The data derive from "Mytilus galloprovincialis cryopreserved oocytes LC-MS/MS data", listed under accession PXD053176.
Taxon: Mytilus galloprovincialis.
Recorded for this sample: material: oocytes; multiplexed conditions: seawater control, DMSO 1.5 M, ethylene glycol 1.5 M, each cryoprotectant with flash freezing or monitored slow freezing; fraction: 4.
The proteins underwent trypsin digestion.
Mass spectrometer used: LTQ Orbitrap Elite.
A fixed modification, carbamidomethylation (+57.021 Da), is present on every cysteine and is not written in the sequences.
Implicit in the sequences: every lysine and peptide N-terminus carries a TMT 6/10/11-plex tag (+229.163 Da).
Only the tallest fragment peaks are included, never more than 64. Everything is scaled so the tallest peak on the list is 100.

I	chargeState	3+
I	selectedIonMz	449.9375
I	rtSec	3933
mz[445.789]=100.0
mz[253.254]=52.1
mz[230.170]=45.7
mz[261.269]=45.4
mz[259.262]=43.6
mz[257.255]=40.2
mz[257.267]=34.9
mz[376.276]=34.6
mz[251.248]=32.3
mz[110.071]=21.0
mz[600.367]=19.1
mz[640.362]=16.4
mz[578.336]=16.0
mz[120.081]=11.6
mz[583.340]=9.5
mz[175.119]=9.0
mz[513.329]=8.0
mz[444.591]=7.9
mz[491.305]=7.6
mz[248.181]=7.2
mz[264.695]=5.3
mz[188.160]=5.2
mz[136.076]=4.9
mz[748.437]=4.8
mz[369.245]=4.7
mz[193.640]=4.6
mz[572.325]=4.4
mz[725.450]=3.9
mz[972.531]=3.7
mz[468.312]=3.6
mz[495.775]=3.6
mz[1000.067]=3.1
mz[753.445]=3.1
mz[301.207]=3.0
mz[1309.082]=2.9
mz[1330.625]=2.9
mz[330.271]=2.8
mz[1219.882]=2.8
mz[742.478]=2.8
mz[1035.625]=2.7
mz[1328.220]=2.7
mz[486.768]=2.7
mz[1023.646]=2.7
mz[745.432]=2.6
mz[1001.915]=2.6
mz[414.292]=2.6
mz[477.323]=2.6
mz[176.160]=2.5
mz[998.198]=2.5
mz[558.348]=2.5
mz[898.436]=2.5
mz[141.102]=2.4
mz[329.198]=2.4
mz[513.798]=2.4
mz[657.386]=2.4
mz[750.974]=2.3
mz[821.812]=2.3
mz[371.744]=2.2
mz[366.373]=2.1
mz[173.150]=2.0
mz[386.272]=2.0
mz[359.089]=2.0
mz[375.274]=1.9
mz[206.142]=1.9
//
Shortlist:
1) RVDGLSDK: very strong
Backbone bonds with an ion: 6 of 7; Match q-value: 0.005; Measured neutral mass: 1346.791 Da
Assigned peaks: {"376.276": "y1", "491.305": "y2", "578.336": "y3", "748.437": "y5", "386.272": "b1", "193.640": "b1²⁺", "600.367": "b3", "657.386": "b4", "329.198": "b4²⁺", "972.531": "b7", "486.768": "b7²⁺", "468.312": "b2-NH3", "583.340": "b3-NH3", "640.362": "b4-NH3", "753.445": "b5-NH3", "230.170": "cleaved tag"}